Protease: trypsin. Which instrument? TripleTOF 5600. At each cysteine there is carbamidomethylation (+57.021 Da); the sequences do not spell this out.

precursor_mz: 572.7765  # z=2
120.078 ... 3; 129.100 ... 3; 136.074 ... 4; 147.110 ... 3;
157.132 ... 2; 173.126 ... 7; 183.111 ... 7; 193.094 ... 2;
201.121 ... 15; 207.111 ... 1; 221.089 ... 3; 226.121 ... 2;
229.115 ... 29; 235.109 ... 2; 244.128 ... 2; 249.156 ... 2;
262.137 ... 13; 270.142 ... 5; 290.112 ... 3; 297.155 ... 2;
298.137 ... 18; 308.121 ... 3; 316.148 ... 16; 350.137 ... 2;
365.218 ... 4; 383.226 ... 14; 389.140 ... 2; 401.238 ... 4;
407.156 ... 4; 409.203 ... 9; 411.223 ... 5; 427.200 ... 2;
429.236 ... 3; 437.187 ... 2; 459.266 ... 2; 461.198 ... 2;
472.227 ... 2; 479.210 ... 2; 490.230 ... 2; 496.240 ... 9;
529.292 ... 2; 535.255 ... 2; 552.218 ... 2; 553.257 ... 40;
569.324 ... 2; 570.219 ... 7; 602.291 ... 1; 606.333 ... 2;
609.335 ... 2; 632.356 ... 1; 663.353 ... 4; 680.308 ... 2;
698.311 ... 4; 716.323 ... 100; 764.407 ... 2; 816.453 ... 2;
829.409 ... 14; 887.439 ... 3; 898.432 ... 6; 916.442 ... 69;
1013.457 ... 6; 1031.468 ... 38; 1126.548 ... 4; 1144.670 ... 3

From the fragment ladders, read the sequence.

Precursor (2+) at m/z 572.7765: neutral mass 1143.538 Da.

Stepping through the y ions from the C-terminus, beginning from water plus a proton (19.018):
y2 262.137: +243.119 = maybe D + K, or G + W, or R + S; order not shown
y3 409.203: +147.066 = F
y4 496.240: +87.037 = S
y5 553.257: +57.017 = G
y6 716.323: +163.066 = Y
y7 829.409: +113.086 = L/I
y8 916.442: +87.033 = S
y9 1031.468: +115.026 = D
Mass difference, last y ion to MH+: 113.08 = L/I

b ladder (N-terminus first), start = proton (1.007):
b2 229.115: +228.108 = maybe D + L/I, or E + V, or M + P; order not shown
b3 316.148: +87.033 = S
b4 429.236: +113.088 = L/I

These singly charged ions give only part of the sequence: LDSLYGSF[gap 243.119]. Any L could be I.

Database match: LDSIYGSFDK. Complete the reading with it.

DK weighs 243.122, for the gap of 243.119.
Peptide mass: 1143.545 Da (calculated).

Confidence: high
Fragment assignments: imm(F) (120.08); imm(Y) (136.07); a2 (201.12); internal SF-CO (207.11); b2 (229.12); internal SF (235.11); y2-H2O (244.13); y2 (262.14); internal YGS-H2O (290.11); b3-H2O (298.14); internal YGS (308.12); b3 (316.15); a4 (401.24); internal GSFD (407.16); y3 (409.20); b4-H2O (411.22); b4 (429.24); y4-NH3 (479.21); y4 (496.24); y5-H2O (535.26); y5 (553.26); y6-H2O (698.31); y6 (716.32); y7 (829.41); y8-H2O (898.43); y8 (916.44); y9-H2O (1013.46); y9 (1031.47)